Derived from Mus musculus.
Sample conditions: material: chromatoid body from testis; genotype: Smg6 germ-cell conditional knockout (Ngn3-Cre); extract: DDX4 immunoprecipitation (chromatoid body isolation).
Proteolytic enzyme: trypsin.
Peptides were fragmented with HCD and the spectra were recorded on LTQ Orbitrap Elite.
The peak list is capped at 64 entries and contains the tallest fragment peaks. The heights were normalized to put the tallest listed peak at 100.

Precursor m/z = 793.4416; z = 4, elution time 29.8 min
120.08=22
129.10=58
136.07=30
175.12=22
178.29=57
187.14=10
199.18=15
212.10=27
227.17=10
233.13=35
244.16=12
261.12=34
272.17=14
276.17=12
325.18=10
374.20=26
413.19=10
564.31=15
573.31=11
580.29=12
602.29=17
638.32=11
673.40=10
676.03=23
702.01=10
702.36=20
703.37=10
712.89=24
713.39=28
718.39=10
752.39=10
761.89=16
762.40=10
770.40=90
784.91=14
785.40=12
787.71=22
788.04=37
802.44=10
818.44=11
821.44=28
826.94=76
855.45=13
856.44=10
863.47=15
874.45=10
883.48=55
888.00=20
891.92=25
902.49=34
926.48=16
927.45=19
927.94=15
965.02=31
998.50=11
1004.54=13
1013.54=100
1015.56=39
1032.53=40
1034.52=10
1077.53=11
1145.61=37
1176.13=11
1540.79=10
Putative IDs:
#1 FKLGLDFPNLPYLIDGSHKITQSNAILR: 0.90
Modified residues: none; Calculated monoisotopic mass: 3169.7288 Da; Error: +2.7 ppm; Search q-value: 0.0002; Measured neutral mass: 3169.737 Da; Stretches of unproven order: F1-K2, L3-F7, P8-N9, G16-I20, T21-L27
Peak labels: 175.12 is y1; 902.49 is y8; 712.89 is y13++; 770.40 is y14++; 826.94 is y15++; 883.48 is y16++; 965.02 is y17++; 1013.54 is y18++; 676.03 is y18+++; 276.17 is b2; 821.44 is b7; 1032.53 is b9; 1145.61 is b10; 573.31 is b10++; 703.37 is b12++; 761.89 is y14-NH3++; 1004.54 is y18-H2O++; 564.31 is b10-H2O++; 325.18 is PNL internal; 120.08 is immonium F; 136.07 is immonium Y; 713.39 is y13++ 13C